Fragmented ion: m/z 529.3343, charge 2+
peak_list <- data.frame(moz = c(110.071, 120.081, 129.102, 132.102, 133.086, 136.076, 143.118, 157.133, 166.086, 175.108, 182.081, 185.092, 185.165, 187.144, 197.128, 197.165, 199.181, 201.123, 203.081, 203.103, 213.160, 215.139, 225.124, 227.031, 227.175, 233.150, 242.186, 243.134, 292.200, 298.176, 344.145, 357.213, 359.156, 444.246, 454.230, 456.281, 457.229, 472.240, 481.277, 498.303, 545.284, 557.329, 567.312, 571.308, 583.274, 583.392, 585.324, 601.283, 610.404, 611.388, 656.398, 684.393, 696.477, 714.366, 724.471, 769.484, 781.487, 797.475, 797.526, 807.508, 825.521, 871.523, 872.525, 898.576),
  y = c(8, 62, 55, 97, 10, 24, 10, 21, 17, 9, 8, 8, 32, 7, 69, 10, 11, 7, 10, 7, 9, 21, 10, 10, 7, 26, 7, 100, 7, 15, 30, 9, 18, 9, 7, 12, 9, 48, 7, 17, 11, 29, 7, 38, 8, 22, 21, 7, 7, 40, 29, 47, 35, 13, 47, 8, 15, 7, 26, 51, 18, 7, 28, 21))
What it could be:
  VLREILTTL [0.99]
Modifications: none
Formula: C48H88N12O14
Precursor error: -0.2 ppm
Explained intensity: 32%
Bonds covered: 6 of 8
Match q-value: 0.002
From protein: Biotin--protein ligase (HLCS, P50747)
Taxon: Homo sapiens
Order not shown by the fragments: V1-L2, R3-E4
Explained peaks: y1 at 132.102, y2 at 233.150, b2 at 213.160, b4 at 498.303, b5 at 611.388, b6 at 724.471, b7 at 825.521, y2-H2O at 215.139, b4-NH3 at 481.277, b7-H2O at 807.508, a2 at 185.165, a5 at 583.392, a6 at 696.477, a7 at 797.526

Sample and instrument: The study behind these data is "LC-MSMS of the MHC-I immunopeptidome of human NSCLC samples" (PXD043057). The sample is from Homo sapiens. Sample details: material: lung tumor tissue; clinical group: non-small cell lung carcinoma; extract: MHC class I immunoprecipitation (W6/32), eluted peptides. The peptides under study were measured in the absence of a protease digestion step. Acquired on orbitrap.